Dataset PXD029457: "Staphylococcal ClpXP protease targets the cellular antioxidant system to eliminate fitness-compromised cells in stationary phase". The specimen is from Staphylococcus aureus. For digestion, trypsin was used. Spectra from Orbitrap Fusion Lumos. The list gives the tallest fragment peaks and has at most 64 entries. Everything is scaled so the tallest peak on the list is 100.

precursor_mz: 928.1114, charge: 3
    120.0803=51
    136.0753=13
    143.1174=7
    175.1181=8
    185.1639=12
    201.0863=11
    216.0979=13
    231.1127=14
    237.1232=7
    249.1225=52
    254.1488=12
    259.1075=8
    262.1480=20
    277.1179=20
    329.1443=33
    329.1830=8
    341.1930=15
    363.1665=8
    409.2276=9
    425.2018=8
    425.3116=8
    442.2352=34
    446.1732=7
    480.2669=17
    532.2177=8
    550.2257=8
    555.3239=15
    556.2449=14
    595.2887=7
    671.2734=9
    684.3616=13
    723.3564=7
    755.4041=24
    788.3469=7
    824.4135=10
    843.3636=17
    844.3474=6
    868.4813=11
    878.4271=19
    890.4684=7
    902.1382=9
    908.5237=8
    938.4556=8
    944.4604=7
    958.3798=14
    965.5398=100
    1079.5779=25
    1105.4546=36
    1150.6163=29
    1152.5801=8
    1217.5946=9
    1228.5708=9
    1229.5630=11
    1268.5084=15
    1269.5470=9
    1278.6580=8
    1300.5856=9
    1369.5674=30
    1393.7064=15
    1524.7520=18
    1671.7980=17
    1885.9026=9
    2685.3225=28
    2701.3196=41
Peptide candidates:
1) EFFGSSQLSQFMDQANPLAELTH[Carbamidomethyl]K, medium, 75%
Observed mass: 2781.312 Da
Fragment matches: 120.0803 (imm. F), 201.0863 (AE internal), 216.0979 (SQ internal), 249.1225 (a2), 259.1075 (b2-18), 277.1179 (b2), 329.1830 (SQL internal), 341.1930 (y2), 363.1665 (SQF internal), 442.2352 (y3), 550.2257 (b5-18), 555.3239 (y4), 684.3616 (y5), 755.4041 (y6), 868.4813 (y7), 965.5398 (y8), 1079.5779 (y9), 1150.6163 (y10), 1278.6580 (y11), 1393.7064 (y12), 1524.7520 (y13), 1671.7980 (y14)